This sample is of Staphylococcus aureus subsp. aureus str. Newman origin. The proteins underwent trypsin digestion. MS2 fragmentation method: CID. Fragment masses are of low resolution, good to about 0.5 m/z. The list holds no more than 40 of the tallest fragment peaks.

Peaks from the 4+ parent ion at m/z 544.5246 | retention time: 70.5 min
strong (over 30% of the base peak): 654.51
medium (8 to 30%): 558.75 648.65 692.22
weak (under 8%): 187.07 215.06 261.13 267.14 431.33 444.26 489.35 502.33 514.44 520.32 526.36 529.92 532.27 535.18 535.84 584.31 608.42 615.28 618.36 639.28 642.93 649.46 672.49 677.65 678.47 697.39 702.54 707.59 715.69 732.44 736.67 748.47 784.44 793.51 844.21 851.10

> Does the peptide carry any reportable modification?
No.

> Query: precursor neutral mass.
Using (m/z − 1.00728) × 4, the mass is 2174.069 Da.

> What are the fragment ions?
m/z 261.13: y2 +NK
m/z 489.35: y4 +ID
m/z 732.44: y6 +NE
m/z 654.51: y17(3+)
m/z 692.22: y18(3+) +L
m/z 215.06: b2 +TL
m/z 502.33: b5 +GDD
m/z 844.21: b15(2+)
m/z 648.65: y17-H2O(3+)
m/z 558.75: y14(3+) or b10(2+)

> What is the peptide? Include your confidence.
TLGDDIKEKDSQLNEIDNK
How sure: 99%
Next best: none in contention

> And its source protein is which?
Serine--tRNA ligase (serS, A6QD48), residues 78 to 96.